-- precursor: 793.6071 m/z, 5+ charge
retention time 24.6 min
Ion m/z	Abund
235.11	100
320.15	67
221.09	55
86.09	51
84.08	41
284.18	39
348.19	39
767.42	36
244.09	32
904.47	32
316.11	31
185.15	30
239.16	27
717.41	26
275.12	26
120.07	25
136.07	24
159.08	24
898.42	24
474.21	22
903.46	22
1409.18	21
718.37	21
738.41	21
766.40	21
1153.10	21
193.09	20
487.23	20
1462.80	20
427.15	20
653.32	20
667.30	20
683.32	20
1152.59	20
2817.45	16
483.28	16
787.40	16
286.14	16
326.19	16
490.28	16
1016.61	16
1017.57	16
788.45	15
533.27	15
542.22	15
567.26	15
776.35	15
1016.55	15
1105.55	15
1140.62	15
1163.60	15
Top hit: VAIVGYVVPHIPTWEASTPEHFAGLEFLDAEEALKK 90%
PTMs: none; Monoisotopic mass: 3963.0458 Da; Error: -11.8 ppm; Intensity explained: 35%; Bond coverage: 11 of 35
What each peak is:
- immonium L/I, 86.09
- immonium F, 120.07
- immonium Y, 136.07
- immonium W, 159.08
- b5++, 221.09
- y2, 275.12
- b3, 284.18
- y6, 717.41
- y14++ or b14++, 767.42
- y7, 788.45
- b9, 898.42
- y8, 903.46
- y9, 1016.61
- b10-H2O, 1017.57
- y10, 1163.60
- y25++, 1409.18
- y13, 1462.80

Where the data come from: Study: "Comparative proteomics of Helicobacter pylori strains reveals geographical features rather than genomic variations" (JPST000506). Conditions of this sample: organism: Helicobacter pylori. Digestion: trypsin. Fragments were measured at unit resolution, so match them within 0.5 m/z.